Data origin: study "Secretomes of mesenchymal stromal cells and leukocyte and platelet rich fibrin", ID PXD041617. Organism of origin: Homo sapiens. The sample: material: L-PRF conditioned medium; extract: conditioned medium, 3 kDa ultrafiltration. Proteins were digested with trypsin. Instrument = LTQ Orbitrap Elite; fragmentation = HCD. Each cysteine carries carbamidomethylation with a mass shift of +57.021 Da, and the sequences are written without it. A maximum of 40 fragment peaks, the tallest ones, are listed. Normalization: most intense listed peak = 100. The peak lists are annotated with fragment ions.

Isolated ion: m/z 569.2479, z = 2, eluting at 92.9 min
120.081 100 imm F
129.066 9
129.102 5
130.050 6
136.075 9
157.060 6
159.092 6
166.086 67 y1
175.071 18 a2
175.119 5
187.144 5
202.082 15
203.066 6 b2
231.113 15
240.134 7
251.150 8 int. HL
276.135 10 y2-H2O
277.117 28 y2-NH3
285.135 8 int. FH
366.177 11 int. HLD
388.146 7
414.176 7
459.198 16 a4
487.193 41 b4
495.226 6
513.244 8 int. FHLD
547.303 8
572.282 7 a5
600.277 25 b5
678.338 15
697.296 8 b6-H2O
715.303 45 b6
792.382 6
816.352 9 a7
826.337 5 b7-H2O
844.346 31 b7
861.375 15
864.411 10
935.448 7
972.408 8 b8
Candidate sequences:
1) DSFHLDEQF: very strong, 99%
Calculated monoisotopic mass: 1136.4775 Da | Precursor error: +3.3 ppm | Bond coverage: 6 of 8 | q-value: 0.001 | Specificity: one end was not made by the enzyme